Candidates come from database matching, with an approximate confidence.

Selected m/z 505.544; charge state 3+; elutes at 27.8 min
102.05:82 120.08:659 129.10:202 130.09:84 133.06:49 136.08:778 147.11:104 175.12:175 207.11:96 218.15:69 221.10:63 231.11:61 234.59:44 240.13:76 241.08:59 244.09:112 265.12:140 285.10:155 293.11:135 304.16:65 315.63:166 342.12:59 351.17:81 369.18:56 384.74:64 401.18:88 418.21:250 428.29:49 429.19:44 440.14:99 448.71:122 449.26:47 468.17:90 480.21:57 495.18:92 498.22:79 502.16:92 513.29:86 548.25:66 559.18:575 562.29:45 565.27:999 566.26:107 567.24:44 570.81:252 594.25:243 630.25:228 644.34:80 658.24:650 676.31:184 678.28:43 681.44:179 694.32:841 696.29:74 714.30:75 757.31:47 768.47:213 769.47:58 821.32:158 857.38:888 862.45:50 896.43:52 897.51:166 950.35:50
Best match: M(ox)HGC(cam)GVYEFNER
How sure: secure
Elemental formula: C63H91N19O21S2
Calculated mass: 1513.6078 Da
Intensity explained: 69%
Bond coverage: 10 of 11
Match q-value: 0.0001
Protein match: Protein TIC 100 (KIW84_057159, A0A9D4X3G5)
Location: 331-342
Precursor neutral mass: 1513.610 Da
Stretches of unproven order: M1-H2
Peak labels:
immonium E 102.05
immonium F 120.08
immonium Y 136.08
y1 175.12
b2-64 221.10
NE internal 244.09
YE-28 internal 265.12
b2 285.10
YE internal 293.11
y2 304.16
b3 342.12
y3-17 401.18
y3 418.21
b5-64 495.18
b4 502.16
y4-17 548.25
b5 559.18
y4 565.27
b6-64 594.25
a6 630.25
b6 658.24
y5-18 676.31
y5 694.32
b7-64 757.31
y6 857.38
b8 950.35

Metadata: Sample source (organism): Lathyrus oleraceus. Recorded for this sample: material: chloroplast membrane fraction; extract: sucrose gradient membrane fraction, in-gel tryptic digest. Cleaved with trypsin. Data were collected on Orbitrap Eclipse.